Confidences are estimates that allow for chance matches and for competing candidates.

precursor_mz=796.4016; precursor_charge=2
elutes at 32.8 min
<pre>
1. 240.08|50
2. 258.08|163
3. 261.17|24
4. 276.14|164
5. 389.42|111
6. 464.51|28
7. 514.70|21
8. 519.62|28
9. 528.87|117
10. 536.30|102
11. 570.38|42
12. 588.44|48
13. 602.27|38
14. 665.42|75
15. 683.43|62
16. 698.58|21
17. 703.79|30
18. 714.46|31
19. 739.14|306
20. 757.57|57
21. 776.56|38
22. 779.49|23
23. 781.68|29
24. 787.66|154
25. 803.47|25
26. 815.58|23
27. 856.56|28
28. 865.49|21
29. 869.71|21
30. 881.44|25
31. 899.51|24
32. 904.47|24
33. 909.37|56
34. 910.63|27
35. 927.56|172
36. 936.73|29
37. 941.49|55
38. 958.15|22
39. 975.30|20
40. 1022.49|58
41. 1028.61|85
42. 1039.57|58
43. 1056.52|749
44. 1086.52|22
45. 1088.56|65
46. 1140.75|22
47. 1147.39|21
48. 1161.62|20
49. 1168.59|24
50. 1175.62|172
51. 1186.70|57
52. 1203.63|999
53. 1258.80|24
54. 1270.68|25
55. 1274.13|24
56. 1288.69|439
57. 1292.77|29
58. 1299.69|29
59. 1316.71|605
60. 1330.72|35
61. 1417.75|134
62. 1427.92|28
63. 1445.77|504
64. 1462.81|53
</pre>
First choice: DALNRIDEEFIEK (prob. 99%)
Formula: C69H110N18O25
Precursor error: -0.2 ppm
Share of listed intensity explained: 81%
Bonds covered: 9 of 12
Observed mass: 1590.789 Da
Stretches of unproven order: A2-L3, N4-R5, D7-E8
Ion assignments: y2-H2O 258.08, y2 276.14, y3 389.42, b9^2 528.87, y4 536.30, b5 570.38, b6 683.43, y12^2 739.14, precursor-H2O^2 787.66, a8 899.51, b8 927.56, y8 1022.49, a9 1028.61, b9-NH3 1039.57, b9 1056.52, y9-NH3 1161.62, a10 1175.62, b10-NH3 1186.70, b10 1203.63, a11 1288.69, y10 1292.77, b11-NH3 1299.69, b11 1316.71, a12 1417.75, b12 1445.77

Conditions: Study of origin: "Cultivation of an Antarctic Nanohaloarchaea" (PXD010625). Sample details: run type: fraction series; organism: Candidatus Nanohaloarchaeum antarcticus with Halorubrum lacusprofundi (enrichment co-culture); material: cells (whole cell protein extract); extract: SDS-PAGE gel slice, in-gel trypsin digest; fraction: gel slice 52-95 kDa. The enzyme used for digestion was trypsin. Instrument: Orbitrap Fusion Lumos. Expect fragment mass errors of up to 0.5 m/z.